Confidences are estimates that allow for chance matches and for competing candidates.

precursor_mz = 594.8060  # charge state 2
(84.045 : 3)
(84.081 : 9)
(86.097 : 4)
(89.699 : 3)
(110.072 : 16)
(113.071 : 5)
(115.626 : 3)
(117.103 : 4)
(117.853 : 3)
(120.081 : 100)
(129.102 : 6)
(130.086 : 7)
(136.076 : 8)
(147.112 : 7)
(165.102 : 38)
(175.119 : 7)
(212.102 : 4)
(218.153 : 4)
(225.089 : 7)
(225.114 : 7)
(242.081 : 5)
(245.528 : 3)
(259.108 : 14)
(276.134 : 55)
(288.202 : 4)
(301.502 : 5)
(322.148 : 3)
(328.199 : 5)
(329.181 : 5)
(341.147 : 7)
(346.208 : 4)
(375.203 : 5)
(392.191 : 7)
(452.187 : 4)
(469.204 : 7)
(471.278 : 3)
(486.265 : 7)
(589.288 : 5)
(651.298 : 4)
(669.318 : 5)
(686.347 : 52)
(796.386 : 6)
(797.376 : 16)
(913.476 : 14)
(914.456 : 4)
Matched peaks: 147.11 y1 +K; 218.15 y2 +A; 346.21 y3 +Q; 589.29 y5 +NE; 686.35 y6 +P; 913.48 y8 +VQ; 276.13 b2 +FQ; 375.20 b3 +V; 129.10 y1-H2O; 130.09 y1-NH3; 328.20 y3-H2O; 329.18 y3-NH3; 669.32 y6-NH3; 796.39 y7-H2O; 797.38 y7-NH3; 259.11 b2-NH3; 212.10 internal PN; 341.15 internal PNE; 469.20 internal QPNE; 84.05 E-H2O immonium; 84.08 K-NH3 immonium; 120.08 F immonium
Top hit: FQVQPNEQAK - almost certain
Precursor mass error: +3.3 ppm
Intensity explained: 69%
Bonds covered: 7 of 9
Protein: UPF0182 protein OGH68_24340 (OGH68_24340, A0ABY6II32)
Residues: 320-329
Stretches of unproven order: F1-Q2, N6-E7

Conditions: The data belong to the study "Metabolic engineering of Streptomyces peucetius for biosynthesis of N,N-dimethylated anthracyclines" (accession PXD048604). The biological source of the sample is Streptomyces peucetius subsp. caesius. The peptides come from proteins digested with trypsin. Spectra were recorded on Q Exactive HF using HCD fragmentation.